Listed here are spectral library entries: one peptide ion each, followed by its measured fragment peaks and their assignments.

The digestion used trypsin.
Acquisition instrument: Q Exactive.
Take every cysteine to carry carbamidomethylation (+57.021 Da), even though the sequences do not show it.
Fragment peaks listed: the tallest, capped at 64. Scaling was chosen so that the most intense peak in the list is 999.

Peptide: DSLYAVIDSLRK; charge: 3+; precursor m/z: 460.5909
102.0559 48
105.0080 45
108.6184 46
110.0715 55
120.0814 475
126.2478 48
129.1025 186 y1-H2O
130.0505 181
130.0868 129 y1-NH3
136.0761 999 imm. Y
143.1181 239 int. AV-CO
147.1134 103 y1
156.4209 29
171.1123 63 int. AV
173.1283 90 int. SL-CO
175.0717 301 a2
175.1189 131
186.2638 56
187.1439 90
201.1246 68 int. SL
203.0662 72 b2
207.1133 380 int. YA-CO
219.1480 64
223.1079 56
235.1078 321 int. YA
249.1601 247 int. LY-CO
249.6965 57
255.1360 65
261.0488 65
277.1554 122 int. LY
291.8922 71
303.4593 68
316.1508 94 b3
365.6587 80
375.2367 107
466.2173 125
490.2587 76
503.3291 295 y4
618.3561 394 y5
731.4432 415 y6
830.5045 112 y7
913.8137 103
Posterior probability: 0.99

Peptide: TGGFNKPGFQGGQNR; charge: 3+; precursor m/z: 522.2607
101.0704 56 imm. Q
103.0551 20
110.0719 22
112.0876 19 imm. R-NH3
113.0713 41
115.0506 29 int. GG
115.0873 17
120.0814 662 imm. F
129.0660 17
129.1028 473
130.0865 19
131.0820 247 a2
136.0766 74
147.1128 41
155.0818 67 int. PG
158.0924 21 y1-NH3
159.0769 225 b2
167.0564 17
169.1341 15
175.1196 153 y1
177.1027 154 int. GF-CO
184.1086 43
198.1241 40
201.1239 15
203.1035 21
205.0972 62 int. GF
208.1089 21
209.0927 109
215.1394 18
216.0984 96 b3
225.1350 16
226.1190 252
243.1470 72 int. NK
262.1186 71 int. FN
272.1367 24 y2-NH3
286.1520 38
299.0605 18
302.0591 44
302.1505 25 int. PGF
335.1714 17
373.1856 19
474.2420 24 y4
487.2321 25 int. PGFQG
491.7190 16
497.2122 16
514.2398 22 y5-NH3
527.2607 17
531.2650 270 y5
580.2571 21
599.1155 43
599.2677 15
601.1132 70
642.2979 54 y6-NH3
659.3201 80 y6
806.3896 64 y7
863.4109 152 y8
943.4403 186 y9-NH3
960.4672 999 y9
1024.4597 51
1042.4623 103
1088.5527 55 y10
1245.2179 19
1268.1943 16
1430.6392 20
Posterior probability: 0.99

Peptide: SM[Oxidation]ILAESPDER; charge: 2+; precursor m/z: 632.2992
115.8571 12
122.2234 10
129.1028 20
136.0396 138
143.0814 102
153.0661 13
154.0501 465
158.0920 17 y1-NH3
171.0770 115 b2-CH4SO
175.1195 149 y1
187.1448 19
197.1265 20
199.1083 16
199.1803 27
200.0374 106
201.0864 11 int. AE
213.0877 18 int. PD
218.0483 129
224.8858 12
227.1022 21
233.1303 34
235.0747 999 b2
256.1656 27
284.1603 68 b3-CH4SO
287.1356 24 y2-NH3
304.1616 584 y2
320.1647 46 a3
348.1584 331 b3
365.0931 14
419.1918 20 y3
429.1601 29 int. ESPD
456.2153 24
499.2132 81 y4-NH3
516.2423 76 y4
568.2354 18
603.2731 288 y5
714.2997 27 y6-H2O
732.3119 225 y6
803.3519 631 y7
916.4359 609 y8
1029.5271 278 y9
1030.5168 97
Posterior probability: 0.99